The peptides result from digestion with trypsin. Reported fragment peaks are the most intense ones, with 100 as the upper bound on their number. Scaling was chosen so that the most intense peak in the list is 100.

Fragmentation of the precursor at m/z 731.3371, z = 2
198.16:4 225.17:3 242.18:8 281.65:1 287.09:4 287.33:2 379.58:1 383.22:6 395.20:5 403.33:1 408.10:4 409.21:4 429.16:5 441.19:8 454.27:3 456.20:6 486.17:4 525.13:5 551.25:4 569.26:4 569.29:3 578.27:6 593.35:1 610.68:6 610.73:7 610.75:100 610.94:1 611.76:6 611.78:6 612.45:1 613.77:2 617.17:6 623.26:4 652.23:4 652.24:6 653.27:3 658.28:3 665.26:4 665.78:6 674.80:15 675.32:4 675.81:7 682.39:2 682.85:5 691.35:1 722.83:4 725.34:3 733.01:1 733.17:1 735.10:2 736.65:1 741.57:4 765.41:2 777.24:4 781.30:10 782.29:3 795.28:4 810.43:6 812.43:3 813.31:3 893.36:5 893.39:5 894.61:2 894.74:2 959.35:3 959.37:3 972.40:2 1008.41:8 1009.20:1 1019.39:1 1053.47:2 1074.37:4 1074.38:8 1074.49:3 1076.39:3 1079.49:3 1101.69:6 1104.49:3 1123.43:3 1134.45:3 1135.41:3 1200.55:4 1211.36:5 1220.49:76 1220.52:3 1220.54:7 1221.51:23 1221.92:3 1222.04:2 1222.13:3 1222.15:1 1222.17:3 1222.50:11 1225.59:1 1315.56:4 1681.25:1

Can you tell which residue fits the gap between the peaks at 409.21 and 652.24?
Delta = 243.03; match: tyrosine (Y) with phosphorylation (residue mass 243.03).

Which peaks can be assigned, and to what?
409.21 (y3 +FDK), 652.24 (y4 +Y[Phospho]), 893.39 (y6 +IQ), 1008.41 (y7 +D), 1123.43 (y8 +D), 1220.49 (y9 +P), 610.75 (y9++), 674.80 (y10++ +K), 242.18 (b2 +LK), 454.27 (b4 +PD), 569.29 (b5 +D), 810.43 (b7 +IQ), 1053.47 (b8 +Y[Phospho]), 1315.56 (b10 +FD), 658.28 (b10++), 665.78 (y10-H2O++), 722.83 (p-NH3++), 569.26 (int(PDDIQ))

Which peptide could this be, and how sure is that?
{"LKPDDIQY[Phospho]FDK": 0.99}

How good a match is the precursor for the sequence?
A theoretical m/z of 731.3367 puts the error at +0.5 ppm.

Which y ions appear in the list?
y3, y4, y6, y7, y8, y9 and y10.

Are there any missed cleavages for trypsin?
Zero.